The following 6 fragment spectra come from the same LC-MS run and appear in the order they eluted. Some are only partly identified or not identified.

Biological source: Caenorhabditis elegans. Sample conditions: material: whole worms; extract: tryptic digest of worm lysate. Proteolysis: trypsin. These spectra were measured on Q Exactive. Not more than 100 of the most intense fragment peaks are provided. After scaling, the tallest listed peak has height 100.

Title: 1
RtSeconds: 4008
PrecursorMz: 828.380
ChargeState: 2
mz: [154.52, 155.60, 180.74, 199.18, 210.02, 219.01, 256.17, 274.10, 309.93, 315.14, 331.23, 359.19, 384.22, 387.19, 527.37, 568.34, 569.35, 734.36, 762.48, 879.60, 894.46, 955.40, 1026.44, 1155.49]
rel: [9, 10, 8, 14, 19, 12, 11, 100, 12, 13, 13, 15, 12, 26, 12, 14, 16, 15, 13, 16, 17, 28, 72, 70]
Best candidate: SADLIEAC(+57.02)YSQNQR isolated at M+1 0.90
Intensity explained: 57% | Order taken from the database: S1-D3, C8-R14
Peak identities: 274.10 = b3, 359.19 = a4, 387.19 = b4, 955.40 = y7, 1026.44 = y8, 1155.49 = y9

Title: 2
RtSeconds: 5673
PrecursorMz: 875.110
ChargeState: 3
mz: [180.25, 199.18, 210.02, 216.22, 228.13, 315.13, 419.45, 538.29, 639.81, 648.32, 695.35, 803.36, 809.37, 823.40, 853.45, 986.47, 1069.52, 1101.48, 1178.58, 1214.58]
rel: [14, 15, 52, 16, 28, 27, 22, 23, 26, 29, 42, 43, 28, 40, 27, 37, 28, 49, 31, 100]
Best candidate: QGEIKPGTQEVQILDYQTQQYR isolated at M+1 0.80 / QGEIKPGTQ(+0.98)EVQILDYQTQQYR 0.10
Peak identities, taking the likeliest candidate: 228.13 = int(VQ), 315.13 = b3, 538.29 = b5-H2O, 639.81 = b12-NH3^2, 648.32 = b12^2, 695.35 = y5, 823.40 = y6, 986.47 = y7, 1101.48 = y8, 1214.58 = y9

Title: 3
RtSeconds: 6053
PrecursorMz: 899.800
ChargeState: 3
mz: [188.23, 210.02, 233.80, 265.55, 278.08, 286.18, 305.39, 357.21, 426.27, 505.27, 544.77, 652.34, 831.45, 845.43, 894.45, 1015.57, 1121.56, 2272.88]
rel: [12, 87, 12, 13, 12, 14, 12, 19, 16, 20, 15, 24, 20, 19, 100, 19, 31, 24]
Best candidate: KIMKPISNFNC(+57.02)LENINQFSTAAR isolated at M+1 0.55
Peak identities: 426.27 = int(KPIS), 505.27 = y5, 652.34 = y6, 845.43 = b14^2, 894.45 = y8, 1121.56 = y10

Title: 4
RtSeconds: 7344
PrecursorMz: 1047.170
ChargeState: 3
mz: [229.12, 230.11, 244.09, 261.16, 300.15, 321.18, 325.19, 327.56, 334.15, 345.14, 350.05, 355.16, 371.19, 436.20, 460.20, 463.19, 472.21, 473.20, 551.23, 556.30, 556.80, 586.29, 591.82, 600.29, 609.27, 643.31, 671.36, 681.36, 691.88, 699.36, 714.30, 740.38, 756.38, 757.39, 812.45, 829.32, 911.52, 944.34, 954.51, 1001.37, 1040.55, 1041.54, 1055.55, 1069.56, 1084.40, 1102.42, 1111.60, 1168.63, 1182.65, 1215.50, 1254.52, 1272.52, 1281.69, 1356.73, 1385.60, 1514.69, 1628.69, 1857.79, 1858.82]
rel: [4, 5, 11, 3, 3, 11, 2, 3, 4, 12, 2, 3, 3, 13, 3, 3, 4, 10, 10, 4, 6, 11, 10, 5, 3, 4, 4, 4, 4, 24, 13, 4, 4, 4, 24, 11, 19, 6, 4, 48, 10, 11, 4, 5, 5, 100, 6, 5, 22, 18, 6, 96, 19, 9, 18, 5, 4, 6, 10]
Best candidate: IDENKVIVEAAVTQDQLGITGDDYDDSSK isolated at M+1 0.99
Intensity explained: 85% | Order taken from the database: I1-D2, E3-N4, D15-Q16, S27-K29
Peak identities: 229.12 = b2, 230.11 = int(TQ), 244.09 = int(EN), 300.15 = int(VEA), 321.18 = y3, 345.14 = int(TQD), 371.19 = int(VEAA), 436.20 = y4, 472.21 = b4, 473.20 = int(TQDQ), 551.23 = y5, 556.30 = b10^2, 556.80 = b10^2+i, 591.82 = b11^2, 600.29 = b5, 681.36 = b6-H2O, 691.88 = b13^2, 699.36 = b6, 714.30 = y6, 812.45 = b7, 829.32 = y7, 911.52 = b8, 944.34 = y8, 1001.37 = y9, 1040.55 = b9, 1069.56 = b20^2, 1084.40 = y10-H2O, 1102.42 = y10, 1111.60 = b10, 1182.65 = b11, 1215.50 = y11, 1254.52 = y12-H2O, 1272.52 = y12, 1281.69 = b12, 1385.60 = y13, 1628.69 = y15, 1857.79 = y17

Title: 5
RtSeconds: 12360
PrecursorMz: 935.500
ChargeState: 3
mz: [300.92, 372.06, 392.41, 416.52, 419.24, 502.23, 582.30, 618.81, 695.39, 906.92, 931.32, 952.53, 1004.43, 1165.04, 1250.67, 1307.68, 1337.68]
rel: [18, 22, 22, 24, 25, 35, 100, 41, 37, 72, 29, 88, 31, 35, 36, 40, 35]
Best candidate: FLFGDKVTAADAAVFGQIASVIYPFR isolated at M+1 0.90
Intensity explained: 53% | Order taken from the database: F1-A12, V14-F15, G16-I18, A19-V21, P24-R26
Peak identities: 419.24 = y3, 582.30 = y4, 618.81 = b12^2, 695.39 = y5, 952.53 = y8, 1250.67 = y11, 1307.68 = b13

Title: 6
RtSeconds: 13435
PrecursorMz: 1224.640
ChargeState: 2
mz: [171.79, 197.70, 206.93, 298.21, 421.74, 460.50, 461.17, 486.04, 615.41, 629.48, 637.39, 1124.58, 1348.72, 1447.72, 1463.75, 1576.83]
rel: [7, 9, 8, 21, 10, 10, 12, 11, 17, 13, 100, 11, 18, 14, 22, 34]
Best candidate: IAIMVDDIIDDAQSFVAAAEVLK isolated at M+1 0.60
Peak identities: 298.21 = b3, 461.17 = int(MVDD), 1348.72 = y13, 1463.75 = y14, 1576.83 = y15